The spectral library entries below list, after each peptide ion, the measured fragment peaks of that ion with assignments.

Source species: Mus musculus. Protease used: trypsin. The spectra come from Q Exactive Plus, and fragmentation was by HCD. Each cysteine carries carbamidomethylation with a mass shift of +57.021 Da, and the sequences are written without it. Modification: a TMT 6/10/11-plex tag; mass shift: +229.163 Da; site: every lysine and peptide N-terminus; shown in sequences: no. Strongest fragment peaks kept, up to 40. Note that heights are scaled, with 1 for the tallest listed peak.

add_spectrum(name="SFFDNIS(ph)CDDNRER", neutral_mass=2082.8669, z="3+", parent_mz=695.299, mz=[101.071, 102.055, 110.072, 112.087, 120.081, 136.076, 156.077, 167.081, 175.119, 176.160, 213.087, 230.170, 248.180, 260.124, 287.657, 317.203, 345.169, 376.276, 433.302, 464.270, 473.331, 611.341, 630.773, 637.414, 645.922, 646.416, 646.908, 647.397, 651.283, 654.930, 655.416, 656.633, 656.965, 662.637, 667.407, 726.367, 840.406, 906.385, 914.885, 915.389], abundance=[0.057, 0.088, 0.286, 0.046, 0.239, 0.112, 0.042, 0.043, 0.242, 0.049, 0.053, 0.434, 0.053, 0.041, 0.227, 0.059, 0.114, 0.263, 0.039, 0.068, 0.155, 0.049, 0.228, 0.083, 0.825, 0.575, 0.215, 0.093, 0.049, 0.112, 0.114, 0.058, 0.128, 1.000, 0.038, 0.246, 0.084, 0.049, 0.056, 0.104], ann=["", "immonium E", "", "immonium R-NH3", "immonium F", "", "", "", "y1", "", "", "intact tag", "", "", "y4(2+)", "b1", "y5(2+)", "", "", "b2", "", "b3", "y10-H3PO4(2+)", "", "", "", "", "", "", "", "", "", "", "precursor-H3PO4(3+)", "", "b4", "b5", "", "", ""])
Match probability: 0.99

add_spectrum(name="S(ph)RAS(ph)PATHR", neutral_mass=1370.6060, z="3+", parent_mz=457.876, mz=[110.072, 112.087, 115.087, 158.092, 175.119, 228.150, 230.171, 249.672, 263.669, 277.140, 298.179, 307.185, 324.196, 347.168, 352.215, 372.549, 386.554, 386.883, 392.222, 392.558, 395.411, 398.562, 404.563, 409.252, 413.225, 419.216, 424.910, 425.223, 425.235, 425.542, 425.883, 431.218, 431.890, 439.292, 484.263, 487.281, 501.273, 507.815, 581.316, 650.337], abundance=[0.442, 0.109, 0.060, 0.076, 0.494, 0.188, 0.104, 0.117, 0.085, 0.072, 1.000, 0.229, 0.068, 0.311, 0.075, 0.074, 0.127, 0.218, 0.058, 0.988, 0.061, 0.632, 0.071, 0.064, 0.116, 0.056, 0.414, 0.206, 0.204, 0.136, 0.070, 0.214, 0.058, 0.167, 0.066, 0.056, 0.066, 0.055, 0.614, 0.066], ann=["immonium H", "immonium R-NH3", "", "y1-NH3", "y1", "b2-H3PO4(2+)", "intact tag", "", "b3-H3PO4(2+)", "b2(2+)", "", "", "", "b4-H3PO4(2+)", "", "", "", "", "", "", "", "", "", "", "y3", "", "", "", "", "", "", "", "", "", "y4", "", "", "", "y5", "y6-H3PO4"])
Match probability: 0.99

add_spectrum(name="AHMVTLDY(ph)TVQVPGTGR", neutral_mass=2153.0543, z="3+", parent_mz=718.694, mz=[101.071, 104.053, 110.072, 120.081, 175.119, 216.042, 228.134, 230.170, 244.135, 285.157, 301.208, 320.694, 330.169, 334.692, 359.064, 376.210, 376.276, 385.215, 390.210, 433.298, 438.267, 442.101, 470.236, 487.262, 499.271, 569.307, 586.331, 620.785, 662.304, 668.375, 671.300, 685.703, 697.363, 714.389, 751.410, 769.423, 813.458, 882.509, 914.505, 997.535], abundance=[0.070, 0.121, 0.088, 0.116, 0.123, 0.074, 0.069, 0.198, 0.063, 0.111, 0.057, 0.069, 0.056, 0.096, 0.075, 0.279, 0.204, 0.143, 0.064, 0.055, 0.321, 0.125, 0.098, 1.000, 0.321, 0.274, 0.258, 0.192, 0.390, 0.297, 0.063, 0.059, 0.114, 0.339, 0.077, 0.160, 0.141, 0.093, 0.109, 0.085], ann=["immonium Q", "immonium M", "immonium H", "", "y1", "immonium Y(ph)", "internal-VQ", "intact tag", "y5(2+)", "b3(2+)", "b1", "", "internal-TLD", "b4(2+)", "internal-DY(ph)", "b5-H2O(2+)", "", "b5(2+)", "y4", "", "b2", "", "y5-NH3", "y5", "b7(2+)", "b3", "y6", "b8(2+)", "b9-H2O(2+)", "b4", "", "", "y7-NH3", "y7", "b5-H2O", "b5", "y8", "b6", "y9", "b7"])
Match probability: 0.98

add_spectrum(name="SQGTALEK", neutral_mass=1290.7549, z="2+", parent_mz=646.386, mz=[102.055, 110.072, 120.081, 175.119, 176.160, 188.160, 230.170, 317.202, 376.275, 445.261, 505.320, 508.259, 513.332, 548.323, 549.297, 596.843, 597.358, 597.873, 603.329, 605.847, 606.342, 610.400, 613.398, 621.364, 624.390, 628.351, 637.381, 674.365, 687.342, 689.444, 720.341, 787.452, 847.517, 916.498, 975.570, 1062.596, 1133.634, 1134.636, 1135.637, 1137.644], abundance=[0.076, 0.445, 0.066, 0.201, 0.108, 0.065, 1.000, 0.158, 0.410, 0.091, 0.171, 0.106, 0.075, 0.104, 0.065, 0.208, 0.201, 0.090, 0.070, 0.105, 0.114, 0.095, 0.065, 0.077, 0.636, 0.084, 0.166, 0.105, 0.111, 0.092, 0.140, 0.103, 0.124, 0.142, 0.080, 0.125, 0.203, 0.316, 0.365, 0.323], ann=["immonium E", "", "", "", "", "", "intact tag", "b1", "y1", "b2", "y2", "", "", "", "", "", "", "", "b4", "", "", "", "", "", "", "", "precursor-H2O(2+)", "b5", "", "y4", "", "b6", "y6", "b7", "y7", "", "", "", "", ""])
Match probability: 0.99